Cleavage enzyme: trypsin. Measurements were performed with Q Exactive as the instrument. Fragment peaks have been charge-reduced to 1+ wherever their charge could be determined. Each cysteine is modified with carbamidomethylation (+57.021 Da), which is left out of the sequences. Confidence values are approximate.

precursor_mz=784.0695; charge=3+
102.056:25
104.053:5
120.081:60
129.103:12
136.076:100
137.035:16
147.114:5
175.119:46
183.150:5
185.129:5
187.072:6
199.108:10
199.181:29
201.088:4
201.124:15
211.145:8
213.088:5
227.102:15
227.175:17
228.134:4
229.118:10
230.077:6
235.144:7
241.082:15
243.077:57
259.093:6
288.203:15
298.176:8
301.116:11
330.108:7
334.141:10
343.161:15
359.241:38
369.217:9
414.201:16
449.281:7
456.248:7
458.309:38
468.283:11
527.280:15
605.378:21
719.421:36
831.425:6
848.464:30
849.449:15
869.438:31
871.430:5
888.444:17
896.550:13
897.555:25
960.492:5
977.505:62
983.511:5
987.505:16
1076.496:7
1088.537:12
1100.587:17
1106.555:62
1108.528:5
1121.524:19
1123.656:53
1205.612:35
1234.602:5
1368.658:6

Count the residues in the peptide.
Peptide length = 20 residues.

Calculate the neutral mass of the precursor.
The m/z less the proton mass (1.00728), all multiplied by 3, is 2349.187 Da.

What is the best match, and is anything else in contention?
LINDALNDLYVEEENFVALR (prob. 99%)

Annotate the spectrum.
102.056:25 [E immonium]
104.053:5 [n/a]
120.081:60 [F immonium]
129.103:12 [n/a]
136.076:100 [Y immonium]
137.035:16 [n/a]
147.114:5 [n/a]
175.119:46 [y1]
183.150:5 [n/a]
185.129:5 [internal-AL]
187.072:6 [internal-DA]
199.108:10 [n/a]
199.181:29 [a2]
201.088:4 [n/a]
201.124:15 [internal-DL-CO]
211.145:8 [n/a]
213.088:5 [n/a]
227.102:15 [n/a]
227.175:17 [b2]
228.134:4 [internal-IN]
229.118:10 [internal-DL]
230.077:6 [internal-ND]
235.144:7 [n/a]
241.082:15 [internal-EE-H2O]
243.077:57 [n/a]
259.093:6 [internal-EE]
288.203:15 [y2]
298.176:8 [n/a]
301.116:11 [internal-NDA]
330.108:7 [n/a]
334.141:10 [n/a]
343.161:15 [internal-IND]
359.241:38 [y3]
369.217:9 [n/a]
414.201:16 [internal-INDA]
449.281:7 [n/a]
456.248:7 [b4]
458.309:38 [y4]
468.283:11 [n/a]
527.280:15 [b5]
605.378:21 [y5]
719.421:36 [y6]
831.425:6 [n/a]
848.464:30 [y7]
849.449:15 [n/a]
869.438:31 [b8]
871.430:5 [n/a]
888.444:17 [n/a]
896.550:13 [n/a]
897.555:25 [n/a]
960.492:5 [n/a]
977.505:62 [y8]
983.511:5 [n/a]
987.505:16 [n/a]
1076.496:7 [n/a]
1088.537:12 [y9-H2O]
1100.587:17 [n/a]
1106.555:62 [y9]
1108.528:5 [n/a]
1121.524:19 [n/a]
1123.656:53 [n/a]
1205.612:35 [y10]
1234.602:5 [n/a]
1368.658:6 [n/a]

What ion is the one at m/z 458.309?
The peak at m/z 458.309 is y4: the last 4 residues (VALR), charge 1+.

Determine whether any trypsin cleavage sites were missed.
The peptide contains none.